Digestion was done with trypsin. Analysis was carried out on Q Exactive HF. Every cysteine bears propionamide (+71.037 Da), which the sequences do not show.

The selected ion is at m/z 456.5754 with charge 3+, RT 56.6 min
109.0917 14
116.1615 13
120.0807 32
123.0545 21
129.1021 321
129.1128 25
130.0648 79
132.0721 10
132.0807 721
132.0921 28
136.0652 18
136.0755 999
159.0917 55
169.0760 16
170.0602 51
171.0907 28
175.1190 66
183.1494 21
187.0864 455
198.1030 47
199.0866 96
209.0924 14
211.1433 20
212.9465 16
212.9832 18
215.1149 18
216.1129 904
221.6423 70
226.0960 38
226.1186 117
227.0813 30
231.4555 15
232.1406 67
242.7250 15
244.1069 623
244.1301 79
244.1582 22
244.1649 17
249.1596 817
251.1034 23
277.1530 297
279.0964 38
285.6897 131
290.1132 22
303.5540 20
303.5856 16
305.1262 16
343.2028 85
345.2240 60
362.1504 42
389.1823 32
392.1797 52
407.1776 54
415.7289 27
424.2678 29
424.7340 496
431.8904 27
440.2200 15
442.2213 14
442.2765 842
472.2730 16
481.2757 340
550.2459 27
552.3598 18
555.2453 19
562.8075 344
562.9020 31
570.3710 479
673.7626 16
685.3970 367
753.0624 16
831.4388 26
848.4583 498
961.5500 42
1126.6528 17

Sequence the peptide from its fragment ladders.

A neutral mass of 1366.704 Da follows from the precursor at m/z 456.5754 with charge 3+.

In the y series, reading runs from the C-terminus and begins at water plus a proton (19.018):
y1 175.1190: +156.1012 = R
y2 232.1406: +57.0216 = G
y3 345.2240: +113.0834 = L/I
y4 442.2765: +97.0525 = P
y5 570.3710: +128.0945 = K
y6 685.3970: +115.0260 = D
y7 848.4583: +163.0613 = Y
y8 961.5500: +113.0917 = L/I
Spacing between the final y ion and MH+: 406.16 = unidentified residues

These steps get as far as (406.16 Da)LYDKPLGR, leaving the gaps open. Mass does not tell L from I, so L stands for either.

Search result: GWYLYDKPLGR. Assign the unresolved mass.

- GWY: calculated 406.164, observed 406.16
Calculated mass 1366.703 Da; observed 1366.704 Da.

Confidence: 99%
Fragment annotation: 175.1190 y1; 232.1406 y2; 345.2240 y3; 442.2765 y4; 221.6423 y4++; 570.3710 y5; 285.6897 y5++; 685.3970 y6; 343.2028 y6++; 848.4583 y7; 424.7340 y7++; 961.5500 y8; 481.2757 y8++; 562.8075 y9++; 244.1069 b2; 215.1149 y2-NH3; 424.2678 y4-H2O; 831.4388 y7-NH3; 415.7289 y7-H2O++; 472.2730 y8-H2O++; 226.0960 b2-H2O; 216.1129 a2; 183.1494 internal-PL-CO; 211.1433 internal-PL; 244.1301 internal-DK; 249.1596 internal-YL-CO; 251.1034 internal-YD-CO; 277.1530 internal-YL; 279.0964 internal-YD; 392.1797 internal-LYD; 440.2200 internal-YLY; 555.2453 internal-YLYD; 129.1128 R immonium; 136.0755 Y immonium; 159.0917 W immonium